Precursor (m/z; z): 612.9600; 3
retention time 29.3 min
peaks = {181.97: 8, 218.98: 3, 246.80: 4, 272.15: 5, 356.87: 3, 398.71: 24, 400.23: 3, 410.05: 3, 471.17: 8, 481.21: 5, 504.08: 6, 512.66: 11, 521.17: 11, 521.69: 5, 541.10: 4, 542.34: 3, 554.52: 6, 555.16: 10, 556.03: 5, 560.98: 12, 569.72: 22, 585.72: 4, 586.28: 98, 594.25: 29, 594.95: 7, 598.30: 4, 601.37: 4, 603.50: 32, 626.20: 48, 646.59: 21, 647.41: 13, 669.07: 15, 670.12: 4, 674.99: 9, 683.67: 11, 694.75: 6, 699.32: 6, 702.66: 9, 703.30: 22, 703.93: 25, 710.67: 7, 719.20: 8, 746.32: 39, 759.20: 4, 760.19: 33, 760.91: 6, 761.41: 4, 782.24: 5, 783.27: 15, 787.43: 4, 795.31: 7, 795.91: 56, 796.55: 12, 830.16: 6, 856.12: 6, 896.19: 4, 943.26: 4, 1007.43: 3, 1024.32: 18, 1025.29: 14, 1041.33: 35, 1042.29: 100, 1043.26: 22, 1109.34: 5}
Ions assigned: 272.15 is y_2 +PR; 400.23 is y_3 +Q; 471.17 is y_4 +A; 586.28 is y_5 +D; 699.32 is y_6 +I; 796.55 is y_7 +P; 398.71 is y_7 2+; 1007.43 is y_9 +PN; 646.59 is y_11 2+ +HF; 746.32 is y_13 2+ +AE; 795.91 is y_14 2+ +V; 1041.33 is b_9; 521.17 is b_9 2+; 569.72 is b_10 2+ +P; 626.20 is b_11 2+ +I; 719.20 is b_13 2+ +DA; 783.27 is b_14 2+ +Q; 560.98 is b_10-H2O 2+; 674.99 is b_12-H2O 2+; 512.66 is b_9-H2O 2+ or b_9-NH3 2+
Possible peptides:
1) DMVAEHFPNPIDAQPR (99%)
PTMs: none
Formula: C80H121N23O25S
Monoisotopic mass: 1835.8625 Da
Intensity explained: 47%
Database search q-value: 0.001
Protein: Elongation factor 2 (fusA, Q9HM85)
Position in protein: 251-266
Species: Halobacterium salinarum
Peptide ends: one end was not made by the enzyme

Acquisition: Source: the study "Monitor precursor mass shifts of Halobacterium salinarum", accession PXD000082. Organisms in this study: Halobacterium salinarum and Homo sapiens. Conditions of this sample: strain: NRC-1; material: gas vesicle-depleted cell lysate; medium: complex Halobacterium medium with trace metals (CM+). Protein cleavage by trypsin. Fragmentation: CID; instrument: LTQ Orbitrap. Fragments were measured at unit resolution, so match them within 0.5 m/z.